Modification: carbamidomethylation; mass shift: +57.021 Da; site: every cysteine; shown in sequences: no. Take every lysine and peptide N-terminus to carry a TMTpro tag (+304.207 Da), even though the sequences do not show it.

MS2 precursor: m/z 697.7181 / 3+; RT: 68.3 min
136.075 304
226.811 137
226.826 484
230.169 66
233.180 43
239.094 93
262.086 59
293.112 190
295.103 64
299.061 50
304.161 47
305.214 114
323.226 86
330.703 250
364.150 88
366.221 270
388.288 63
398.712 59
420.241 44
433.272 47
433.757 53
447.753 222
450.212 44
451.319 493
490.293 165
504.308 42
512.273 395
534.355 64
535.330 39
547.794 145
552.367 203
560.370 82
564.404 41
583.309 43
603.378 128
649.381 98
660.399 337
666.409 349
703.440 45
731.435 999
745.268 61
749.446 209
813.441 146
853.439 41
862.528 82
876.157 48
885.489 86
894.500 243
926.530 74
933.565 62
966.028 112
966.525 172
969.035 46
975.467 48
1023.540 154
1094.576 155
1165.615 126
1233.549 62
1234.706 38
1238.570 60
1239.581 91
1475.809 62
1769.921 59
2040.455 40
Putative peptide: GQIGAYEAALM(+15.99)NTK, firm, 99%
Calculated mass: 2090.1327 Da | Share of listed intensity explained: 56% | Cleavages seen: 12 of 13 | Measured neutral mass: 2090.132 Da
Fragment ions:
136.075 304 imm Y
226.811 137 unassigned
226.826 484 unassigned
230.169 66 unassigned
233.180 43 unassigned
239.094 93 unassigned
262.086 59 int M(+15.99)N
293.112 190 int YE
295.103 64 unassigned
299.061 50 unassigned
304.161 47 unassigned
305.214 114 tag ion
323.226 86 unassigned
330.703 250 unassigned
364.150 88 int AYE
366.221 270 unassigned
388.288 63 unassigned
398.712 59 y_4-17^2
420.241 44 unassigned
433.272 47 unassigned
433.757 53 unassigned
447.753 222 unassigned
450.212 44 unassigned
451.319 493 y_1
490.293 165 b_2
504.308 42 unassigned
512.273 395 unassigned
534.355 64 y_2-18
535.330 39 unassigned
547.794 145 unassigned
552.367 203 y_2
560.370 82 unassigned
564.404 41 unassigned
583.309 43 unassigned
603.378 128 b_3
649.381 98 y_3-17
660.399 337 b_4
666.409 349 y_3
703.440 45 a_5
731.435 999 b_5
745.268 61 unassigned
749.446 209 y_4-64
813.441 146 y_4
853.439 41 unassigned
862.528 82 y_5-64
876.157 48 unassigned
885.489 86 unassigned
894.500 243 b_6
926.530 74 y_5
933.565 62 y_6-64
966.028 112 unassigned
966.525 172 unassigned
969.035 46 unassigned
975.467 48 unassigned
1023.540 154 b_7
1094.576 155 b_8
1165.615 126 b_9
1233.549 62 unassigned
1234.706 38 unassigned
1238.570 60 unassigned
1239.581 91 unassigned
1475.809 62 unassigned
1769.921 59 unassigned
2040.455 40 unassigned

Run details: Cleaved with trypsin. Instrument for these spectra: Orbitrap Fusion Lumos.